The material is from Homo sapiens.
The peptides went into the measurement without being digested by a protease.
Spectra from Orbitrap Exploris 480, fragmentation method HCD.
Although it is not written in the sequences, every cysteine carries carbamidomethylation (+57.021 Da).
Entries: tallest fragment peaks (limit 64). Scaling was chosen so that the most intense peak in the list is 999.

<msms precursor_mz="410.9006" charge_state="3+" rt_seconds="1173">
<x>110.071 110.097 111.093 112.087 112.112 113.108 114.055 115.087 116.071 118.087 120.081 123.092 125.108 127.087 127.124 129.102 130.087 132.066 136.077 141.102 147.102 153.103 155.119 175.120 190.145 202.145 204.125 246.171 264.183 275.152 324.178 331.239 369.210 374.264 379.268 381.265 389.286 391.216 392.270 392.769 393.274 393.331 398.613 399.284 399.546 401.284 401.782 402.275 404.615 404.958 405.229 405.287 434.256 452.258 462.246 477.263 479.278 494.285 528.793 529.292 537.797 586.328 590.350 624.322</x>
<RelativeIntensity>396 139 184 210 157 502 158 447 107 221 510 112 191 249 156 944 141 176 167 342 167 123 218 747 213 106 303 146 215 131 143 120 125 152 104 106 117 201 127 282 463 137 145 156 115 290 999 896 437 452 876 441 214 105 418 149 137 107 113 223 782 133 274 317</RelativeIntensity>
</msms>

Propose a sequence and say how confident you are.
RYAAKFYRR
Assignment confidence: confident, 99%
Also possible: n/a

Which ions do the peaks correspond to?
{"112.087": "imm. R-17", "120.081": "imm. F", "136.077": "imm. Y", "175.120": "y1", "369.210": "b6^2", "391.216": "b3", "405.229": "precursor-17^3", "434.256": "a4", "462.246": "b4", "477.263": "y3-17", "494.285": "y3", "528.793": "b8^2", "529.292": "y8-17^2", "537.797": "y8^2", "590.350": "b5", "624.322": "y4-17"}

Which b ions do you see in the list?
b3, b4, b5, b6 and b8.

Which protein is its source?
Antiviral innate immune response effector IFIT1 (IFIT1, P09914), residues 255 to 263 (other genes whose proteins hold it: 1).

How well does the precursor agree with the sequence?
Error in ppm: +1.5 (calculated m/z 410.9000).